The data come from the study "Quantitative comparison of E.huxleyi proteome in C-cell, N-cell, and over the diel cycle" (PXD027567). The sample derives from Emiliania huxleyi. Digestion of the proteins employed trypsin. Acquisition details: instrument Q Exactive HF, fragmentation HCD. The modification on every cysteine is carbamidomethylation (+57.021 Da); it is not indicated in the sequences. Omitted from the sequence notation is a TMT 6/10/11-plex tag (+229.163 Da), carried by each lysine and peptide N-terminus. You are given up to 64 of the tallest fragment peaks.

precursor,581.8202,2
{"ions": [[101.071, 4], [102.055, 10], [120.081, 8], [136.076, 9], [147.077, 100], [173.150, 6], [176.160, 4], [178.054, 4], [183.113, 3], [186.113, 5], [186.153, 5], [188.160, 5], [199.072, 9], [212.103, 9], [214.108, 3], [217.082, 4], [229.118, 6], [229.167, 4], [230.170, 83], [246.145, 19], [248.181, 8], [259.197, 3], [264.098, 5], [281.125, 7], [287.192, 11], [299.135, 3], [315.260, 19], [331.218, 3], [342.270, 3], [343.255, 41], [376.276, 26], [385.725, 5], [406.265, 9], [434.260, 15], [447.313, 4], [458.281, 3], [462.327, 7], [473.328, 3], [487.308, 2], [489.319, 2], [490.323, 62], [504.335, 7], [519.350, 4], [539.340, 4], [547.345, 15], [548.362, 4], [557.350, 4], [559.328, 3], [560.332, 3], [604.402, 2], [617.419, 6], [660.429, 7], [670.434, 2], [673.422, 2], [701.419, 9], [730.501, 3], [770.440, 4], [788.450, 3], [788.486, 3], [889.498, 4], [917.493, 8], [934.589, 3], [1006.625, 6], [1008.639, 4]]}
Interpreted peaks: {"y1": 147.077, "y2": 246.145, "b1": 343.255, "b2": 490.323, "b4": 701.419, "b5": 788.450, "b6": 917.493, "y2-NH3": 229.118, "b5-H2O": 770.440, "a1": 315.260, "a2": 462.327, "a4": 673.422, "a6": 889.498, "int SE-H2O": 199.072, "int PN": 212.103, "int SE": 217.082, "int PNS-H2O": 281.125, "int PNS": 299.135, "immonium Q": 101.071, "immonium E": 102.055, "immonium F": 120.081, "intact tag": 230.170}
Putative IDs:
- IFPNSEVQ (confidence 98%)
Elemental formula: C50[13C]4H84N11[15N]O16; Theoretical neutral mass: 1161.6233 Da; Species: Emiliania huxleyi; Order not shown by the fragments: P3-N4